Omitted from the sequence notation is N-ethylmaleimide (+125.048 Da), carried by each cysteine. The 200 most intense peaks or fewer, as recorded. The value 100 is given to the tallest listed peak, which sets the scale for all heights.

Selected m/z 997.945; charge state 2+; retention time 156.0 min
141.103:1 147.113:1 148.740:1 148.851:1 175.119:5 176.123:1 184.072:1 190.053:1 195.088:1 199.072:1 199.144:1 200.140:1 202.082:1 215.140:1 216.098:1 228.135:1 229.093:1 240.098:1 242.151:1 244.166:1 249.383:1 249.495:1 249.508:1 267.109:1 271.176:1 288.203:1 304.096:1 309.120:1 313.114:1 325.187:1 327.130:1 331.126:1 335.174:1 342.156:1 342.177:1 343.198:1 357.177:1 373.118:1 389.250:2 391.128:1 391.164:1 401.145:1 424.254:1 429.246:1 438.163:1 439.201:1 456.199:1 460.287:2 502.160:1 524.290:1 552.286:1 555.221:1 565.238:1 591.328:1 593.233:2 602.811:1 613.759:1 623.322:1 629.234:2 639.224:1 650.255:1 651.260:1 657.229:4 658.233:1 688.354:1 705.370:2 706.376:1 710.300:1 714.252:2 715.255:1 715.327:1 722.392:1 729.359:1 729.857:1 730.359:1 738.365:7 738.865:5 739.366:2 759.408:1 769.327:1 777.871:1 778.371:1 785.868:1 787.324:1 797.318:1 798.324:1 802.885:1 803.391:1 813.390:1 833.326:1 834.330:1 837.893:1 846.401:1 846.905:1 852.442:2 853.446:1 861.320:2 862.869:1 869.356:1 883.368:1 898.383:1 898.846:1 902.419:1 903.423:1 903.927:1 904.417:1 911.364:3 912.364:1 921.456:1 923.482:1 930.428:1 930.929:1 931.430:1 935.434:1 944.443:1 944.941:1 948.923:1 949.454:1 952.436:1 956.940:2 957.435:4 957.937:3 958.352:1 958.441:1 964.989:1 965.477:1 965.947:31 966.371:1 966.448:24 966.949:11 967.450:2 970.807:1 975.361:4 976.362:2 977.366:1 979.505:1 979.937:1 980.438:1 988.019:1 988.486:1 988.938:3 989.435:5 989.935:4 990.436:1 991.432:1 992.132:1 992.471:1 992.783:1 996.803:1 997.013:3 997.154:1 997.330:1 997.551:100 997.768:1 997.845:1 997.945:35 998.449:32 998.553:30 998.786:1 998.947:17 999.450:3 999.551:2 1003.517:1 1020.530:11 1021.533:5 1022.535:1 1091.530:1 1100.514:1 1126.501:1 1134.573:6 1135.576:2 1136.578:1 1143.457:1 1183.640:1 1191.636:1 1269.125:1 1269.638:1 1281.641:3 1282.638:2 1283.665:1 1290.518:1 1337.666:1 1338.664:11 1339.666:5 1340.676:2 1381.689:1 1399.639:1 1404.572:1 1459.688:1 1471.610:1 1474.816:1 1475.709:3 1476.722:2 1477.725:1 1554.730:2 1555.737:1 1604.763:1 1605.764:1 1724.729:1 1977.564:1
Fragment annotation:
- 175.119: y1
- 288.203: y2
- 389.250: y3
- 460.287: y4
- 591.328: y5
- 705.370: y6
- 852.442: y7
- 923.482: y8
- 1020.530: y9
- 1134.573: y10
- 1281.641: y11
- 1338.664: y12
- 1475.709: y13
- 738.365: y13(2+)
- 1604.763: y14
- 802.885: y14(2+)
- 846.401: y15(2+)
- 903.423: y16(2+)
- 190.053: b1
- 304.096: b2
- 391.128: b3
- 657.229: b5
- 714.252: b6
- 861.320: b7
- 975.361: b8
- 1143.457: b10
- 1290.518: b11
- 1404.572: b12
- 271.176: y2-NH3
- 729.359: y13-H2O(2+)
- 729.857: y13-NH3(2+)
- 837.893: y15-NH3(2+)
- 240.098: b2-CH4SO
- 327.130: b3-CH4SO
- 373.118: b3-H2O
- 502.160: b4-H2O
- 593.233: b5-CH4SO
- 639.224: b5-H2O
- 650.255: b6-CH4SO
- 797.318: b7-CH4SO
- 911.364: b8-CH4SO
- 1471.610: b13-CH4SO
- 629.234: a5
- 833.326: a7
- 965.947: p-CH4SO(2+)
- 988.938: p-H2O(2+)
- 989.435: p-NH3(2+)
- 997.945: p(2+)
- 184.072: int(NS-H2O)
- 195.088: int(HG)
- 202.082: int(NS)
- 215.140: int(TI)
- 267.109: int(EH)
- 313.114: int(NSE-H2O)
- 331.126: int(NSE)
- 342.156: int(HGF)
- 456.199: int(HGFN)
- 176.123: y1 M+1
- 651.260: b6-CH4SO M+1
- 658.233: b5 M+1
- 706.376: y6 M+1
- 715.255: b6 M+1
- 730.359: y13-NH3(2+) M+1
- 738.865: y13(2+) M+1
- 739.366: y13(2+) M+2
- 798.324: b7-CH4SO M+1
- 803.391: y14(2+) M+1
- 834.330: a7 M+1
- 846.905: y15(2+) M+1
- 853.446: y7 M+1
- 903.927: y16(2+) M+1
- 912.364: b8-CH4SO M+1
- 966.448: p-CH4SO(2+) M+1
- 966.949: p-CH4SO(2+) M+2
- 967.450: p-CH4SO(2+) M+3
- 976.362: b8 M+1
- 977.366: b8 M+2
- 989.935: p-NH3(2+) M+1
- 990.436: p-NH3(2+) M+2
- 998.449: p(2+) M+1
- 998.947: p(2+) M+2
- 999.450: p(2+) M+3
- 1021.533: y9 M+1
- 1022.535: y9 M+2
- 1135.576: y10 M+1
- 1136.578: y10 M+2
- 1282.638: y11 M+1
- 1339.666: y12 M+1
- 1340.676: y12 M+2
- 1476.722: y13 M+1
- 1477.725: y13 M+2
- 1605.764: y14 M+1
Candidate peptides:
1. [+42.0106]-M[+15.9949]NSEHGFNPAFNMATIR (0.99)
Chemical formula: C85H127N25O27S2 | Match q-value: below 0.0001 | Precursor neutral mass: 1993.875 Da | Order not shown by the fragments: none

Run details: The biological material was derived from Drosophila melanogaster. Sample details: strain: S2R+; material: cells; genotype: control knockdown (lacZ dsRNA). The proteins underwent trypsin digestion. Fragmentation was carried out by HCD, with Q Exactive Plus as the instrument.